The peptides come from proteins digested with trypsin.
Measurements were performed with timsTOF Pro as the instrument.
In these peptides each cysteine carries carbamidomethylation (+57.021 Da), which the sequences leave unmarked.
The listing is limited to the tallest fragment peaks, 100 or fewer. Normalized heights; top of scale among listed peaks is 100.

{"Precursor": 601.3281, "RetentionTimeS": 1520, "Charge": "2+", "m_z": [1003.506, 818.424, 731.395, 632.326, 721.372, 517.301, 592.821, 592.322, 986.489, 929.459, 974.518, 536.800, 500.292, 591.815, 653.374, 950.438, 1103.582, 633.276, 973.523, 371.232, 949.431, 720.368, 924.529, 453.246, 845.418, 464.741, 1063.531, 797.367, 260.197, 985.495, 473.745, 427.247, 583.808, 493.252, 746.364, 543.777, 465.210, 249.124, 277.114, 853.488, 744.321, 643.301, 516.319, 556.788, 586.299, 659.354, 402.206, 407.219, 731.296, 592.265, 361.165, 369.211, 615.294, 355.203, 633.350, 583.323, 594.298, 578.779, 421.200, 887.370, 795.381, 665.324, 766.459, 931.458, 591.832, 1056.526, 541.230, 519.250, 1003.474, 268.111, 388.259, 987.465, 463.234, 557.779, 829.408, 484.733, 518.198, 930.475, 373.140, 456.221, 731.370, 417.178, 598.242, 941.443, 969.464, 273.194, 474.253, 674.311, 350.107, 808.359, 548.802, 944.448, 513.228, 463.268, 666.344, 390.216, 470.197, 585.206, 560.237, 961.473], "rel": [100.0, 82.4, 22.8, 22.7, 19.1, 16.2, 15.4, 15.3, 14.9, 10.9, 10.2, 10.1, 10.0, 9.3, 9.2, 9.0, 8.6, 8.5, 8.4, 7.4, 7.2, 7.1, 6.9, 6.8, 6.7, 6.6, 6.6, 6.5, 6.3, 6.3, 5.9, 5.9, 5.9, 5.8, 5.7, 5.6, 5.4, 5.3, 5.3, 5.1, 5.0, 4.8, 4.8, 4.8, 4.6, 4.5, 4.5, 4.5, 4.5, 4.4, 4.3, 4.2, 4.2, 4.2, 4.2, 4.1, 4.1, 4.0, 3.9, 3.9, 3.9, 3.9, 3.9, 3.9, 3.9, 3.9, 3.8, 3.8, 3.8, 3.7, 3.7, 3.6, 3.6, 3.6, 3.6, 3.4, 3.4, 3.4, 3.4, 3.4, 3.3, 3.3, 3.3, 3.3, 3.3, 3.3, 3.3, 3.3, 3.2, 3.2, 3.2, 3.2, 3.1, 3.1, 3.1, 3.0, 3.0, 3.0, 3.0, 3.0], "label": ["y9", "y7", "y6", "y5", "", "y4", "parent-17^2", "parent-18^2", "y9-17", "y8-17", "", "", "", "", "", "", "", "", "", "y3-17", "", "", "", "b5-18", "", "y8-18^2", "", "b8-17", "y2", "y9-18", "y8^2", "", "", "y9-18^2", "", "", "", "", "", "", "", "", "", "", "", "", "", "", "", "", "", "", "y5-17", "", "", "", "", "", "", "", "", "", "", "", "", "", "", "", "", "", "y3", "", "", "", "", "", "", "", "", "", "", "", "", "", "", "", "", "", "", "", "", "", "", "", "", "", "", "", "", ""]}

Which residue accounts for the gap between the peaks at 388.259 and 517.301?
gap=129.042; residue=glutamate (E); residue mass=129.043

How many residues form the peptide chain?
It contains 11 residues.

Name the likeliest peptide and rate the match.
VVGQSVDEQLK
Reliability: near certain

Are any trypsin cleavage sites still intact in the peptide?
No, none.

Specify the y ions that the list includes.
y2, y3, y4, y5, y6, y7, y8 and y9.

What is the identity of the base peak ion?
The ion at m/z 1003.506 is y9, corresponding to the last 9 residues (GQSVDEQLK), charge 1+.

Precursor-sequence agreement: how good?
The deviation from the calculated m/z of 601.3248 is +5.5 ppm.